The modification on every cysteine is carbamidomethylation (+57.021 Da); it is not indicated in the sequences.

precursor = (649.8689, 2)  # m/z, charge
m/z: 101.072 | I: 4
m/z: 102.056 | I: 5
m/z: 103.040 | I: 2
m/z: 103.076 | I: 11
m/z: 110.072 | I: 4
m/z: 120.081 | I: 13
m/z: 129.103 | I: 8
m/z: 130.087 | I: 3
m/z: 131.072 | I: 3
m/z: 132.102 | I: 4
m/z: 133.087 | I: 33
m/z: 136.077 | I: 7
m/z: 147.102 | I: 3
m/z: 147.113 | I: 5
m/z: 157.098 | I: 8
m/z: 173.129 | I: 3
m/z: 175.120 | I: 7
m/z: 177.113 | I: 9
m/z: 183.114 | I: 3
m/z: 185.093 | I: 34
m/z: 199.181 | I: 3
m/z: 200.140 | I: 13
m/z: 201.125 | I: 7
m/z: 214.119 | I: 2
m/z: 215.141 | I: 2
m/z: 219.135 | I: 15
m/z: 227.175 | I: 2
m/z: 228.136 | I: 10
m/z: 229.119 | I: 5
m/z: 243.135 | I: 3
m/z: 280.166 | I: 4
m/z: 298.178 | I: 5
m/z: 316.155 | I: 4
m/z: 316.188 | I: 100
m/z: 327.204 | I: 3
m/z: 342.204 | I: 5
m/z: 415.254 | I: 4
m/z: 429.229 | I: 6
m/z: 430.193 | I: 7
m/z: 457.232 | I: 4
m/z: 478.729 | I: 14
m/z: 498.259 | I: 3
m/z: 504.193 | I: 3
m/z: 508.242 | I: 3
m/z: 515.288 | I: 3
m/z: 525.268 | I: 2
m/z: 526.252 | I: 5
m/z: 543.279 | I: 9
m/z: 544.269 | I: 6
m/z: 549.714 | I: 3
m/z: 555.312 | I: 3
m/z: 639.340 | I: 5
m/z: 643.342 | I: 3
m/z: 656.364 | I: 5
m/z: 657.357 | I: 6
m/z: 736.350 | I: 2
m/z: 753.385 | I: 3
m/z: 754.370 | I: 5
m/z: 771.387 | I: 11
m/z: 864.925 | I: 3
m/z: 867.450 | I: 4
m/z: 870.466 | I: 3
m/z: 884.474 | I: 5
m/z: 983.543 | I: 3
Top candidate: NLSDLIDLVPSL
ID confidence: confident, 99%
Elemental formula: C58H99N13O20
Monoisotopic mass: 1297.7129 Da
Share of listed intensity explained: 59%
Bond coverage: 9 of 11
Protein: F-actin-capping protein subunit beta (CAPZB, P47756)
Position in protein: 24-35
Species: Homo sapiens
Observed mass: 1297.723 Da
Order not fixed by the main ion series: N1-L2, S3-D4
Labelled peaks:
132.102: y1
157.098: internal PS-CO
185.093: internal PS
199.181: internal LI-CO
200.140: a2
201.125: y2-H2O
219.135: y2
227.175: internal LI
228.136: b2
229.119: internal DL
298.178: y3-H2O
316.188: y3
342.204: internal DLI
415.254: y4
430.193: b4
457.232: internal DLID
525.268: b5-H2O
526.252: b5-NH3
543.279: b5
639.340: b6-NH3
656.364: b6
753.385: b7-H2O
754.370: b7-NH3
771.387: b7
867.450: b8-NH3
884.474: b8
983.543: b9

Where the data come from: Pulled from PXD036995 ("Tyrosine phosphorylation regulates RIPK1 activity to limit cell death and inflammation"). The sample analysed here came from Homo sapiens. The digest was prepared with trypsin. Run on Orbitrap Fusion, fragmented with HCD.